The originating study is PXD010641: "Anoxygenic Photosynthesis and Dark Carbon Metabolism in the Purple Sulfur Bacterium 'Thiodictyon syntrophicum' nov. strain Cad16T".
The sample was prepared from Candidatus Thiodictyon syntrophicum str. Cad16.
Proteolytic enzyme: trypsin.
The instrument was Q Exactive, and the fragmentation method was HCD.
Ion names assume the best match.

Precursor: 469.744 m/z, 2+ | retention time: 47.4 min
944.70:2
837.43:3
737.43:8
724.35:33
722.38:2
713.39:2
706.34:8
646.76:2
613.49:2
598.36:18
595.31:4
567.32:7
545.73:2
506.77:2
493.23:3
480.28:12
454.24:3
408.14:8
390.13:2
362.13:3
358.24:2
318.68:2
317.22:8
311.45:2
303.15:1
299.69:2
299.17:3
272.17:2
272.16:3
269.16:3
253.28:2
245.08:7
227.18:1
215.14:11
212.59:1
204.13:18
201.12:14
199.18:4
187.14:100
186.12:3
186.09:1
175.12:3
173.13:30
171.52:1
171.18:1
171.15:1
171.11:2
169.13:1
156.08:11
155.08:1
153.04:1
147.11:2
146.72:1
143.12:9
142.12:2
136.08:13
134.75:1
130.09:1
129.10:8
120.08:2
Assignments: y1+ = 147.11 | y2+ = 204.13 | y3+ = 317.22 | y4+ = 480.28 | y5+ = 595.31 | y6+ = 724.35 | y7+ = 837.43 | b2+ = 215.14 | y1-H2O+ = 129.10 | y1-NH3+ = 130.09 | y2-H2O+ = 186.12 | y6-H2O+ = 706.34 | a2+ = 187.14 | int(LG-CO) = 143.12 | int(LG) = 171.11 | int(ED) = 245.08 | int(EDY-H2O) = 390.13 | int(EDY) = 408.14 | Y immonium = 136.08
Leading candidate: TLEDYLGK
Posterior probability: 99%
Chemical formula: C42H67N9O15; Cleavages seen: 7 of 7; Source protein: Peroxiredoxin (THSYN_19150, A0A2K8UB96); Position in protein: 31-38; Organism: Candidatus Thiodictyon; Precursor neutral mass: 937.473 Da; Order not fixed by the main ion series: none